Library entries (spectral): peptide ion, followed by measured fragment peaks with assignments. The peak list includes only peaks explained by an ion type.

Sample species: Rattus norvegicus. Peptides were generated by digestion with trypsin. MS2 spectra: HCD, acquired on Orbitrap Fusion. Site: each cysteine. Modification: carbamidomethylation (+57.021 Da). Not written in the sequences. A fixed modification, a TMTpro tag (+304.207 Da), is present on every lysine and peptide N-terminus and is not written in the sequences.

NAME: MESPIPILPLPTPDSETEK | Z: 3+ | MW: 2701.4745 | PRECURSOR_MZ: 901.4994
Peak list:
862.466/100 b(5),
183.149/87 int(PI-28),
211.144/69 int(PI),
652.329/45 b(3),
451.320/44 y(1),
681.410/37 y(3),
634.319/30 b(3)-18,
834.471/26 a(5),
565.297/25 b(2),
580.362/24 y(2),
436.255/23 b(1),
897.485/22 y(5),
555.286/20 y(7)(2+),
1109.564/19 y(7),
213.087/17 int(PD),
324.228/15 int(IPI),
171.113/13 int(PT-28),
199.108/12 int(PT),
300.119/12 int(PDS),
1072.603/12 b(7),
305.214/9 tag ion,
749.382/8 b(4),
844.456/8 b(5)-18,
1307.665/8 y(9),
429.161/8 int(PDSE),
810.453/8 y(4),
546.280/8 y(7)-18(2+),
185.092/7 int(SP),
1012.512/7 y(6),
731.371/7 b(4)-18,
181.097/6 int(PT-18),
408.260/6 a(1),
421.281/5 int(PIPI),
562.352/5 y(2)-18,
624.334/5 a(3),
282.108/5 int(PDS-18),
1185.686/4 b(8),
537.303/4 a(2),
1044.609/4 a(7),
308.197/3 int(PIP),
401.166/3 int(TPDS),
959.518/3 b(6),
879.473/3 y(5)-18,
792.442/3 y(4)-18
$$$$
Reliability: 99%

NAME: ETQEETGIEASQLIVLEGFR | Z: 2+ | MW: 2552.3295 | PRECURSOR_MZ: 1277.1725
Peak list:
434.257/100 b(1),
379.209/89 y(3),
792.407/38 b(4),
175.119/36 y(1),
1233.703/33 y(11) isotope,
663.364/32 b(3),
406.262/31 a(1),
1232.700/31 y(11),
921.449/31 b(5),
535.305/30 b(2),
621.336/26 y(5),
1079.518/23 b(7),
720.405/22 y(6),
120.081/21 Imm-F,
1022.497/21 b(6),
158.093/17 y(1)-17,
508.252/16 y(4),
833.489/16 y(7),
305.215/15 tag ion,
1192.602/14 b(8),
1162.667/13 y(10) isotope,
1361.741/13 y(12),
635.369/13 a(3),
764.412/12 a(4),
1531.849/12 y(14),
946.573/11 y(8),
893.456/11 a(5),
1161.663/11 y(10),
362.182/11 y(3)-17,
1632.894/10 y(15),
1322.647/10 b(9) isotope,
645.354/9 b(3)-18,
1321.648/8 b(9),
517.295/8 b(2)-18,
329.182/8 int(SQL),
507.311/7 a(2),
243.134/7 int(IE),
216.098/7 int(SQ),
1061.510/7 b(7)-18,
1761.947/7 y(16),
305.161/6 y(2)-17,
213.160/6 int(IV)
$$$$
Reliability: 99%

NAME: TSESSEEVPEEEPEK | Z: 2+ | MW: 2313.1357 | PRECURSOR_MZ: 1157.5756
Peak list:
677.416/100 y(3),
1054.487/82 b(7),
451.320/58 y(1),
1162.599/40 y(7) isotope,
1154.558/33 b(8) isotope,
406.262/32 b(1),
1153.555/29 b(8),
1161.597/28 y(7),
925.444/25 b(6),
622.337/24 b(3),
305.215/19 tag ion,
709.369/16 b(4),
1026.491/15 a(7),
788.448/13 y(4)-18,
796.402/13 b(5),
493.294/11 b(2),
1126.564/8 a(8) isotope,
806.458/8 y(4),
227.103/7 int(PE),
1125.561/7 a(8),
485.188/7 int(PEEE),
594.342/7 a(3),
897.449/7 a(6),
1037.476/6 b(7)-18 isotope,
580.363/6 y(2),
778.392/6 b(5)-18,
935.503/6 y(5),
1144.589/6 y(7)-18 isotope,
907.432/5 b(6)-18,
378.268/5 a(1),
1036.476/5 b(7)-18,
356.145/5 int(PEE),
475.283/5 b(2)-18,
1136.546/4 b(8)-18 isotope,
681.373/4 a(4),
1143.584/4 y(7)-18,
917.488/4 y(5)-18,
604.326/4 b(3)-18,
768.405/4 a(5),
1135.542/3 b(8)-18,
1261.666/3 y(8) isotope,
562.352/3 y(2)-18,
199.108/3 int(PE-28),
1260.661/3 y(8),
259.092/3 int(EE)
$$$$
Reliability: 99%

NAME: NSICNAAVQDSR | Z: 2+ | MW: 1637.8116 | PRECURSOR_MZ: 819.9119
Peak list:
262.151/100 y(2),
175.119/20 y(1),
506.289/18 b(2),
305.214/17 tag ion,
158.093/11 y(1)-17,
419.257/11 b(1),
619.372/10 b(3),
245.124/10 y(2)-17,
964.481/9 b(6),
505.237/8 y(4),
1035.521/7 b(7),
893.446/7 b(5),
675.344/6 y(6),
746.376/6 y(7),
360.151/5 y(3)-17,
391.262/5 a(1),
591.378/5 a(3),
860.422/5 y(8),
1020.449/4 y(9),
1133.535/4 y(10),
843.395/4 y(8)-17,
488.280/4 b(2)-18
$$$$
Reliability: 99%